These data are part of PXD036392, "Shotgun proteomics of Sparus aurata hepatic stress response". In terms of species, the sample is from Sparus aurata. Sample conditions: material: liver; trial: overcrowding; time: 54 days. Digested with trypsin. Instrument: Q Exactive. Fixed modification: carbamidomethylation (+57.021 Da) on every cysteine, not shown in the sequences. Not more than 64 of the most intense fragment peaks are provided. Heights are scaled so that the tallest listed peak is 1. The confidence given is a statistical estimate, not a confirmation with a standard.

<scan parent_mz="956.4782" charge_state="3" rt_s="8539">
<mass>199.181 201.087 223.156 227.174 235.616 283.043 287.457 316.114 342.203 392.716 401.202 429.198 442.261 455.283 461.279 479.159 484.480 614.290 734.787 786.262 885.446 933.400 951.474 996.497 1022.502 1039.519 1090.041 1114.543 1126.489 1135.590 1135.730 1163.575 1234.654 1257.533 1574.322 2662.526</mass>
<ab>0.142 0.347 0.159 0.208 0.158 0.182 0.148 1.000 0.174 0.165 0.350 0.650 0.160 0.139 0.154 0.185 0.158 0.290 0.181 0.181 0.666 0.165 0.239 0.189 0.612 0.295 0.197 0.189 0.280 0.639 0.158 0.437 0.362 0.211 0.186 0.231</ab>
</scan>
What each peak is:
316.114	b3
885.446	y7
429.198	b4
1135.590	y9
1022.502	y8
1163.575	y21++
1234.654	y10
401.202	a4
201.087	b2
1039.519	y19++
614.290	y4
227.174	internal-II
1090.041	y20++
342.203	internal-DII
199.181	internal-II-CO
Best candidate: AEDIIFTSGGTEANNLVLHTAVEYFR
Reliability: 90%
Monoisotopic mass: 2866.4137 Da
Mass error: -0.3 ppm
Matched intensity: 63%
Bond coverage: 11 of 25
From protein: Selenocysteine lyase (SCLY, A0A671W1B2)
Location: 125-150
Measured neutral mass: 2866.413 Da
Order not fixed by the main ion series: A1-E2, S8-L16, T20-V22, E23-R26